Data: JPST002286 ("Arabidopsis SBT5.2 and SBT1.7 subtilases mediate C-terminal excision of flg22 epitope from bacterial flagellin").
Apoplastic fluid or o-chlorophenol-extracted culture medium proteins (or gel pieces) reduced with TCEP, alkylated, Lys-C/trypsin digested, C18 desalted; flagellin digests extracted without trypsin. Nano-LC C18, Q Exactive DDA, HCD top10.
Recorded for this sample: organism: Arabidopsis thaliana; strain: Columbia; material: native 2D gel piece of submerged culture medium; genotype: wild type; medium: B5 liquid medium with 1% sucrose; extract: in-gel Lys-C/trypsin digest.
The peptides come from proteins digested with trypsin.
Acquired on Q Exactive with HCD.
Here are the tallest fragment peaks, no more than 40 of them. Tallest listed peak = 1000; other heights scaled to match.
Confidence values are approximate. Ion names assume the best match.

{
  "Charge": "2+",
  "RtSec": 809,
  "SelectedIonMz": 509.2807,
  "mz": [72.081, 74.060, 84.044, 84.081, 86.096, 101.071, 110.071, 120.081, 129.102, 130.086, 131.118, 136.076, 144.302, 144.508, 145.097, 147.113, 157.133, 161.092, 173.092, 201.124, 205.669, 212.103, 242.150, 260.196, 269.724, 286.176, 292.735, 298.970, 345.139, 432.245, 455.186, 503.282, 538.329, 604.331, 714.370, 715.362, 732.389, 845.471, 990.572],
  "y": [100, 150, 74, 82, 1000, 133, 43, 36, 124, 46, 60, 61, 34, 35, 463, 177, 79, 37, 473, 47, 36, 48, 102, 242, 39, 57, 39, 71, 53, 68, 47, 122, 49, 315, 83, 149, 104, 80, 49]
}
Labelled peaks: 147.113 -> y1 | 260.196 -> y2 | 432.245 -> y4 | 503.282 -> y5 | 604.331 -> y6 | 732.389 -> y7 | 845.471 -> y8 | 173.092 -> b2 | 286.176 -> b3 | 129.102 -> y1-H2O | 130.086 -> y1-NH3 | 715.362 -> y7-NH3 | 74.060 -> a1 | 145.097 -> a2 | 242.150 -> int. IQ | 345.139 -> int. TAGD | 84.044 -> imm Q-NH3 | 84.081 -> imm K-NH3 | 86.096 -> imm L/I | 101.071 -> imm Q
Rank 1: TAIQTAGDLK (0.99)
Modifications: none; Calculated monoisotopic mass: 1016.5502 Da; Precursor mass error: -3.3 ppm; Share of listed intensity explained: 80%; Bond coverage: 7 of 9; From protein: COBRA-like protein 9 (COBL9, Q9FJ13); Precursor neutral mass: 1016.547 Da; Residues the ladder does not order: T1-A2, G7-D8